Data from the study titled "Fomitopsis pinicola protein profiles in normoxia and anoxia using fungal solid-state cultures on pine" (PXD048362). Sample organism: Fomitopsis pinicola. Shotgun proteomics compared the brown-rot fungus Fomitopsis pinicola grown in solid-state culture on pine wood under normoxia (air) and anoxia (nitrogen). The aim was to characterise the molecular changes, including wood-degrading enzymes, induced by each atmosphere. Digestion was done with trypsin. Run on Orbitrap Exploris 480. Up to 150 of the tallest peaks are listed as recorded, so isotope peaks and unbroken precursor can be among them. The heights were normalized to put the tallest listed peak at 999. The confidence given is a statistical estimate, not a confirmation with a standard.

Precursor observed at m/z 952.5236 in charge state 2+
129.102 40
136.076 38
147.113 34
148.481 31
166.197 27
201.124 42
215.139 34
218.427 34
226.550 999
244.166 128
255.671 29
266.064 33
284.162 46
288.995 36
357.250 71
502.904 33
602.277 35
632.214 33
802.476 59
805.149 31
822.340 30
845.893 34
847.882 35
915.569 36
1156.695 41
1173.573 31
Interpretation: STITDTELQIGQFILPK
Match confidence: moderate, 65%
Alternatives: STITDTELQIGQFLLPK - very weak, 25%
Marked peaks (top candidate): 147.113 y1, 244.166 y2, 357.250 y3, 802.476 y7, 915.569 y8, 1156.695 y10, 129.102 y1-H2O, 284.162 b3-H2O